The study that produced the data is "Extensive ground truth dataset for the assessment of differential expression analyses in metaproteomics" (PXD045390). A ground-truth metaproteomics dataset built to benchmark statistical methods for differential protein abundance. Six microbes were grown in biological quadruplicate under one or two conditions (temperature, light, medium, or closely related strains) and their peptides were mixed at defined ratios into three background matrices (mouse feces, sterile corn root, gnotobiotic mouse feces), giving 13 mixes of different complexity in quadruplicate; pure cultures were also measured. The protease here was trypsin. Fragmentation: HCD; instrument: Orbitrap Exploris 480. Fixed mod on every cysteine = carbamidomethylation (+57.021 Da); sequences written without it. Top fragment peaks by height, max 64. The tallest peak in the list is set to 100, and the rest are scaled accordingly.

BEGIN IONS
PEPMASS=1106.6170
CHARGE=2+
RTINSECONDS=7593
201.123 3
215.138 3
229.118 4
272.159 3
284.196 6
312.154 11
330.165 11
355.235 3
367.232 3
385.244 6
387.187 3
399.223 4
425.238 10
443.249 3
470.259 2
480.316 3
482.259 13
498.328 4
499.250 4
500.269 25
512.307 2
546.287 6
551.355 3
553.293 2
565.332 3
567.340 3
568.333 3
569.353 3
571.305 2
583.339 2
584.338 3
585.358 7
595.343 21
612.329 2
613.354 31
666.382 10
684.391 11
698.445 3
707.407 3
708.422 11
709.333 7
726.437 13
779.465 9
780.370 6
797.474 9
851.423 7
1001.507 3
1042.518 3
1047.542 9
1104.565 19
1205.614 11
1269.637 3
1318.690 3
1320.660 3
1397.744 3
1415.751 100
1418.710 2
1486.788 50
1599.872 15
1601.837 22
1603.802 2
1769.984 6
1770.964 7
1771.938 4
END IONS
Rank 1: DITIGLIAPLTGPVAAYGDQVK
Certainty: 99%
Molecular formula: C101H166N24O31 | Matched intensity: 76% | Cleavages seen: 13 of 21 | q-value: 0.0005 | Specificity: one end was not made by the enzyme
Peak annotations: 201.123 is a2 | 215.138 is int(IT) | 229.118 is b2 | 272.159 is int(TIG) | 284.196 is int(IGL) | 312.154 is b3-H2O | 330.165 is b3 | 355.235 is int(GLIA) | 385.244 is int(ITIG) | 425.238 is b4-H2O | 443.249 is b4 | 482.259 is b5-H2O | 500.269 is b5 | 546.287 is y5 | 565.332 is int(PLTGPV) | 585.358 is a6 | 595.343 is b6-H2O | 613.354 is b6 | 698.445 is a7 | 708.422 is b7-H2O | 726.437 is b7 | 779.465 is b8-H2O | 797.474 is b8 | 851.423 is y8 | 1047.542 is y10 | 1104.565 is y11 | 1205.614 is y12 | 1318.690 is y13 | 1397.744 is y14-H2O | 1415.751 is y14 | 1486.788 is y15 | 1599.872 is y16 | 1769.984 is y18